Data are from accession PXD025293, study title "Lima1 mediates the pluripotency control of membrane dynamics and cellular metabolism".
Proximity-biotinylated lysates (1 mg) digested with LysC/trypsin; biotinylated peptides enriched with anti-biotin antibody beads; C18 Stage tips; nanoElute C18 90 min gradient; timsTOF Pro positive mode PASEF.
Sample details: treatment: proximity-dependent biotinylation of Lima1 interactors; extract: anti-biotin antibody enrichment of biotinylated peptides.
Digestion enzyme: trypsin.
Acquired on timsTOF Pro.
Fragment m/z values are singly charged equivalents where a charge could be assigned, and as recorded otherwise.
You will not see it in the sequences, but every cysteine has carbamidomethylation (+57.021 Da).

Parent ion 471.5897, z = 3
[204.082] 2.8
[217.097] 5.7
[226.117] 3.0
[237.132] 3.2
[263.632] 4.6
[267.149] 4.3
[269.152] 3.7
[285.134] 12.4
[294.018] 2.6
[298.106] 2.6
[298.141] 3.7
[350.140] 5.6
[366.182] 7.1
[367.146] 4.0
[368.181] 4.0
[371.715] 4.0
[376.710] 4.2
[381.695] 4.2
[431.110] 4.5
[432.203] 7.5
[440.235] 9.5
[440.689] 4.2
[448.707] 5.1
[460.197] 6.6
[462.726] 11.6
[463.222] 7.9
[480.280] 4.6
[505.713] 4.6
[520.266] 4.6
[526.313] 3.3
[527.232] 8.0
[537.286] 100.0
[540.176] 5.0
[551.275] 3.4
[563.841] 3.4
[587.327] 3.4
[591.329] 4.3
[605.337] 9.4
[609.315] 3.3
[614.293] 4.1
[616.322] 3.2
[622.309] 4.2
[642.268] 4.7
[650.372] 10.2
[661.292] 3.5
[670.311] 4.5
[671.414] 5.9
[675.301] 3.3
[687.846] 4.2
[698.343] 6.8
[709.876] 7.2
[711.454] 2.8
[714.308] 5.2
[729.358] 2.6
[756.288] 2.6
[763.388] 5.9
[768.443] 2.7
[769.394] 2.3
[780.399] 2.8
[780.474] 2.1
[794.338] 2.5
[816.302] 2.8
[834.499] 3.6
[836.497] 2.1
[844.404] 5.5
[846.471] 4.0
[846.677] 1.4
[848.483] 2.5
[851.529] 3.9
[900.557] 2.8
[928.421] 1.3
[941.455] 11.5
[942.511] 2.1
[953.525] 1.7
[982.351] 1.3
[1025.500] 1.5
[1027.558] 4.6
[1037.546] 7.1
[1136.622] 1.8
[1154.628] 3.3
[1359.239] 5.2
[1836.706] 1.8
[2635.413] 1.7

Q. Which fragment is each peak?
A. 440.235 is y3 +HQR, 537.286 is y4 +P, 269.152 is y4++, 650.372 is y5 +L, 834.499 is y7 +AL, 285.134 is b2 +FH, 432.203 is b3 +F, 763.388 is b6 +FAL, 520.266 is y4-NH3, 366.182 is internal FFA

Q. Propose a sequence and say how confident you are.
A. FHFFALLPHQR
Confidence: confident

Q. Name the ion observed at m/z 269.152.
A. Identity of m/z 269.152: y4++ - the last 4 residues (PHQR), charge 2+.